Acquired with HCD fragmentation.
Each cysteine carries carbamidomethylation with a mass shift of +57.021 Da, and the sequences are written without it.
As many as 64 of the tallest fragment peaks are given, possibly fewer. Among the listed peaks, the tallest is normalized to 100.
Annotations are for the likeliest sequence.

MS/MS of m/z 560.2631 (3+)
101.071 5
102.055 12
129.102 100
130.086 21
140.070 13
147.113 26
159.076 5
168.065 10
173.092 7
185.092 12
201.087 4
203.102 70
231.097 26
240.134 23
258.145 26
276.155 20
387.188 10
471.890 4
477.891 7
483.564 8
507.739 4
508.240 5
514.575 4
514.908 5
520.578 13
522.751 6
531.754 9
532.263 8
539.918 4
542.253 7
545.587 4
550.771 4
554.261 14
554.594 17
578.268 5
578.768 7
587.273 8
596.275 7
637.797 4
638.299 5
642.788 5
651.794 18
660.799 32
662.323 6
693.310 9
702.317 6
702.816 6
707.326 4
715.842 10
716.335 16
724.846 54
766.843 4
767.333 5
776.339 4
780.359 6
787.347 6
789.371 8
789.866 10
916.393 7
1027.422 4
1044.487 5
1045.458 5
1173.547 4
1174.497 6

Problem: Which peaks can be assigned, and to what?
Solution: {"y1 +K": 147.113, "y2 +E": 276.155, "y3++ +E": 203.102, "y8++": 531.754, "y9++ +E": 596.275, "y10++ +E": 660.799, "y11++ +K": 724.846, "y11+++": 483.564, "y12++ +E": 789.371, "b2 +TE": 231.097, "b10++": 637.797, "b11++ +E": 702.317, "b12++ +E": 766.843, "y1-H2O": 129.102, "y1-NH3": 130.086, "y2-H2O": 258.145, "y3-H2O": 387.188, "y8-H2O": 1044.487, "y8-H2O++": 522.751, "y9-H2O": 1173.547, "y9-H2O++": 587.273, "y10-H2O++": 651.794, "y11-H2O++": 715.842, "y11-NH3++": 716.335, "y12-H2O++": 780.359, "b11-H2O++": 693.310, "prec-H2O+++": 554.261, "E immonium": 102.055, "prec-H2O+++ 13C": 554.594, "b10++ 13C": 638.299, "b11++ 13C": 702.816, "y12++ 13C": 789.866}

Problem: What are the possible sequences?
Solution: TEKEEERDEKEEK
How sure: near certain